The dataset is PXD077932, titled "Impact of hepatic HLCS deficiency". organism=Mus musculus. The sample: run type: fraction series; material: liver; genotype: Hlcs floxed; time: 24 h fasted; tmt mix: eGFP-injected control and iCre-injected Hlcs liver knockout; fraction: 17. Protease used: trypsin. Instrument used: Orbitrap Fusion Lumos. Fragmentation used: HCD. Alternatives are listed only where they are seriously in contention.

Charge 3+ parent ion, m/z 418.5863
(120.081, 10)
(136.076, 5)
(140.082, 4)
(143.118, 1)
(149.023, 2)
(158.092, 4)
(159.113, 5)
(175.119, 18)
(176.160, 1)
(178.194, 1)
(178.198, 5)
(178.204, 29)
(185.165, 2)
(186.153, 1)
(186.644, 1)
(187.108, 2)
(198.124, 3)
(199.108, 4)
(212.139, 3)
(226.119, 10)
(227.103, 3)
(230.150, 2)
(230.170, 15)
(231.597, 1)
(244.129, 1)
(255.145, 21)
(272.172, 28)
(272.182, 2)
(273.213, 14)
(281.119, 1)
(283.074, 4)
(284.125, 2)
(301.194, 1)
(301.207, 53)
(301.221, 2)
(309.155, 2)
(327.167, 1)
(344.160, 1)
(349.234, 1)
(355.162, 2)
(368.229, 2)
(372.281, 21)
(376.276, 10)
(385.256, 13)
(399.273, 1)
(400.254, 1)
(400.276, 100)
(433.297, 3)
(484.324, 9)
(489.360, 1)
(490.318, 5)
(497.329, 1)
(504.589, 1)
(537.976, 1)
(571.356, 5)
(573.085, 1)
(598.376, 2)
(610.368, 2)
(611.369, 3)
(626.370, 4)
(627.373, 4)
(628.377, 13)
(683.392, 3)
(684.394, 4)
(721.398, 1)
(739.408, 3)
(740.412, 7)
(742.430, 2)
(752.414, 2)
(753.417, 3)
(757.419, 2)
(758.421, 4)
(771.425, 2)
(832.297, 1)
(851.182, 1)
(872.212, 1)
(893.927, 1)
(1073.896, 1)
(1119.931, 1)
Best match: (tmt)-AVPEGSVIPR (firm, 99%)
PTMs: a TMT 6/10/11-plex tag on the N-terminus | Elemental formula: C53[13C]4H97N14[15N]O16 | Calculated monoisotopic mass: 1252.7342 Da | Error: +2.3 ppm | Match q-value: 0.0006 | Protein match: Nicotinamide phosphoribosyltransferase (Nampt, Q99KQ4) | Protein positions: 118-127
Annotation:
158.092: y1-NH3
159.113: SV-CO internal
175.119: y1
187.108: SV internal
199.108: PE-CO internal
226.119: GSV-H2O internal
227.103: PE internal
230.170: whole tag
244.129: GSV internal
255.145: y2-NH3
272.172: y2
273.213: a1
284.125: PEG internal
301.207: b1
368.229: y3-NH3
372.281: a2
385.256: y3
400.276: b2
484.324: y4
497.329: b3
571.356: y5
598.376: a4
610.368: y6-H2O
626.370: b4
627.373: prec++
628.377: y6
683.392: b5
739.408: y7-H2O
752.414: b6-H2O
757.419: y7